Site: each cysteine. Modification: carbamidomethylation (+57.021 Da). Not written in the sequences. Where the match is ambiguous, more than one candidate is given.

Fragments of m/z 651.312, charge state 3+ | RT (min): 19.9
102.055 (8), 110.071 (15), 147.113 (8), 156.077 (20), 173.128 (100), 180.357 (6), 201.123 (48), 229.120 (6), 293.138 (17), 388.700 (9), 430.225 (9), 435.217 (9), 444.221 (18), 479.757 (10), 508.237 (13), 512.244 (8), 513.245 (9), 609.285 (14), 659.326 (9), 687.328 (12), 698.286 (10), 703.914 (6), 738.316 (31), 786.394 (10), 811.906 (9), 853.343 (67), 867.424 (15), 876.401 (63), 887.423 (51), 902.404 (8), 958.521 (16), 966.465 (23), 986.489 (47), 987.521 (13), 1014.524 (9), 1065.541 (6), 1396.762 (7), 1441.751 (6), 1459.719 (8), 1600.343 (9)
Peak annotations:
imm E: 102.055
imm H: 110.071
y1: 156.077
a2: 173.128
b2: 201.123
internal VE: 229.120
y2: 293.138
y6: 738.316
y7: 853.343
y15(2+): 876.401
b8: 887.423
b9: 986.489
Suggested sequence: TVETRDGQVIN[Deamidated]ETSQHH
Confidence in the match: almost certain, 98%
Next best: none in contention
Matched intensity: 62% | Taxon: Homo sapiens | Order taken from the database: T1-V2, E3-Q8, E12-Q15

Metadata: The sample was obtained from Homo sapiens. Tandem mass spectra were obtained by HCD.